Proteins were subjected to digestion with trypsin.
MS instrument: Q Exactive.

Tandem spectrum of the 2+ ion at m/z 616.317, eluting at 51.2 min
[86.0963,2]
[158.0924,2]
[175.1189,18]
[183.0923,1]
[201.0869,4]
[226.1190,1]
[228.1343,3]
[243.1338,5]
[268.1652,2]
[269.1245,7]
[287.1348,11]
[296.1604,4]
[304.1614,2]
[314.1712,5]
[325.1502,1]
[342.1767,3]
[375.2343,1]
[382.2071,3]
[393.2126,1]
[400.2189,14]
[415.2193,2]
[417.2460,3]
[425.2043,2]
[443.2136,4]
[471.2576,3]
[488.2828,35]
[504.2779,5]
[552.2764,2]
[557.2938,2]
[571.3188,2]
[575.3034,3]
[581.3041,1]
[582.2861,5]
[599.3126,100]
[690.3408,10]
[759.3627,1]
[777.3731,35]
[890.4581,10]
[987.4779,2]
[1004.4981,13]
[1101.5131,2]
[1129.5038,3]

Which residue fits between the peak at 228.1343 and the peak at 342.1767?
Subtraction gives 114.0424, which matches the residue mass of asparagine (N) (114.0429).

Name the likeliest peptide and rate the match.
1) LNNLSADEVTR | 0.99

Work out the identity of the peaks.
777.3731 y7 | 175.1189 y1 | 1004.4981 y9 | 690.3408 y6 | 890.4581 y8 | 504.2779 y4 | 342.1767 b3 | 228.1343 b2 | 987.4779 y9-17 | 1101.5131 y10-17 | 158.0924 y1-17 | 86.0963 imm L/I | 375.2343 y3 | 325.1502 b3-17 | 759.3627 y7-18

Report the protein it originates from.
NADH dehydrogenase [ubiquinone] 1 alpha subcomplex subunit 2 (Ndufa2, Q9CQ75), residues 79 to 89.

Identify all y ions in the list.
y1, y3, y4, y6, y7, y8 and y9.

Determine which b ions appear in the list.
b2 and b3.